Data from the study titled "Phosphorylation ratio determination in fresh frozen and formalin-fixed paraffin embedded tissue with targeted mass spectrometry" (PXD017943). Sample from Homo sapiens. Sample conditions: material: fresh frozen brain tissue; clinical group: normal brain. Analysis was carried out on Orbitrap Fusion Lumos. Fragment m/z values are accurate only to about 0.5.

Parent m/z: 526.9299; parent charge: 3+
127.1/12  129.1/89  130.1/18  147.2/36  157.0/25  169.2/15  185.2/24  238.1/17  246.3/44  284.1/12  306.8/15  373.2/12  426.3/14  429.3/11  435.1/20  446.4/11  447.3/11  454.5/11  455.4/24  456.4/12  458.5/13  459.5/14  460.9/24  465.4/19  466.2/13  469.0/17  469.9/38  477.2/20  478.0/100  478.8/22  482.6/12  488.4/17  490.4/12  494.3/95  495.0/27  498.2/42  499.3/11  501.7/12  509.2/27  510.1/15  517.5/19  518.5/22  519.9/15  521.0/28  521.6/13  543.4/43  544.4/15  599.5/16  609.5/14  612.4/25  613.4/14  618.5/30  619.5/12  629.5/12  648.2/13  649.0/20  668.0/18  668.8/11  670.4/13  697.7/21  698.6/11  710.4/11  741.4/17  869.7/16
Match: SPVKEEAKS[+79.9663]PAEVK
Posterior probability: 99%
Also possible: none
Elemental formula: C65H112N17O26P
Calculated monoisotopic mass: 1577.7702 Da
Precursor error: -1.5 ppm
Intensity explained: 42%
Bond coverage: 11 of 13
Protein match: Neurofilament heavy polypeptide (NEFH, P12036)
Location: 620-633
Organism: Homo sapiens
Residues whose order the peaks leave open: K4-E5, A11-E12
Assignments:
127.1/12[n/a]  129.1/89[y1-H2O]  130.1/18[n/a]  147.2/36[y1]  157.0/25[n/a]  169.2/15[n/a]  185.2/24[b2]  238.1/17[n/a]  246.3/44[y2]  284.1/12[b3]  306.8/15[n/a]  373.2/12[n/a]  426.3/14[n/a]  429.3/11[n/a]  435.1/20[n/a]  446.4/11[y4]  447.3/11[n/a]  454.5/11[n/a]  455.4/24[y8++]  456.4/12[n/a]  458.5/13[n/a]  459.5/14[n/a]  460.9/24[n/a]  465.4/19[n/a]  466.2/13[n/a]  469.0/17[n/a]  469.9/38[b9-H3PO4++]  477.2/20[n/a]  478.0/100[n/a]  478.8/22[n/a]  482.6/12[n/a]  488.4/17[n/a]  490.4/12[n/a]  494.3/95[p-H3PO4+++]  495.0/27[n/a]  498.2/42[y13+++]  499.3/11[n/a]  501.7/12[n/a]  509.2/27[n/a]  510.1/15[n/a]  517.5/19[n/a]  518.5/22[n/a]  519.9/15[y9++]  521.0/28[n/a]  521.6/13[n/a]  543.4/43[y5]  544.4/15[y5 isotope]  599.5/16[n/a]  609.5/14[n/a]  612.4/25[y6-H3PO4]  613.4/14[n/a]  618.5/30[b12-H3PO4++]  619.5/12[n/a]  629.5/12[n/a]  648.2/13[n/a]  649.0/20[n/a]  668.0/18[n/a]  668.8/11[n/a]  670.4/13[b6]  697.7/21[n/a]  698.6/11[n/a]  710.4/11[y6]  741.4/17[b7]  869.7/16[b8]